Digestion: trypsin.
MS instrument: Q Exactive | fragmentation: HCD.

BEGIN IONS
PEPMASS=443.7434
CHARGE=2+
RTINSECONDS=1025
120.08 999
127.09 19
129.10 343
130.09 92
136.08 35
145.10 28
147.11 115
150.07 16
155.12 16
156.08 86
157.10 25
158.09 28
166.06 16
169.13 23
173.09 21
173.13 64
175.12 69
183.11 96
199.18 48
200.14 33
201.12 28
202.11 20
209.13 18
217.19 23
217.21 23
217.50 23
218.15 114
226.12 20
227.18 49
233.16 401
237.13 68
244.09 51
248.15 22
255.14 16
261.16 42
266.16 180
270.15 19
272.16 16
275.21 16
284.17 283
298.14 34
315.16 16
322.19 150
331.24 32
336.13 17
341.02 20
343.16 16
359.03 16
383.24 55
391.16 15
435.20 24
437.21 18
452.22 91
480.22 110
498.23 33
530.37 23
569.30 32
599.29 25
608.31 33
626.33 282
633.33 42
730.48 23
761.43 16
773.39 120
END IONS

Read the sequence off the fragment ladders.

The precursor sits at m/z 443.7434 with charge 2+, so the neutral mass is 885.472 Da.

Stepping through the y ions from the C-terminus, beginning from water plus a proton (19.018):
y1 147.11: +128.09 = K
y2 284.17: +137.06 = H
y3 383.24: +99.07 = V
y? 569.30: +186.06 = a gap that could be W, or A + D, or E + G
y? 626.33: +57.03 = G
y? 773.39: +147.06 = F
Intact peptide (MH+) less the final y ion: 113.09 = L/I

The steps fix LFG[gap 186.06]VHK, where a mass stands for residues that they leave open. Any L could be I.

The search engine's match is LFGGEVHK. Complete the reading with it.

GE weighs 186.064, for the gap of 186.06.
The peptide's calculated mass is 885.471 Da.

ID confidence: confident
Matched peaks:
ion	m/z
imm F	120.08
a2	233.16
y1-H2O	129.10
y2	284.17
y6	626.33
y2-H2O	266.16
y7	773.39
y1	147.11
y1-NH3	130.09
internal VH	237.13
y3	383.24
internal GGE	244.09
b2	261.16
y6-H2O	608.31
y5	569.30
internal GGEV	343.16
internal FGGE	391.16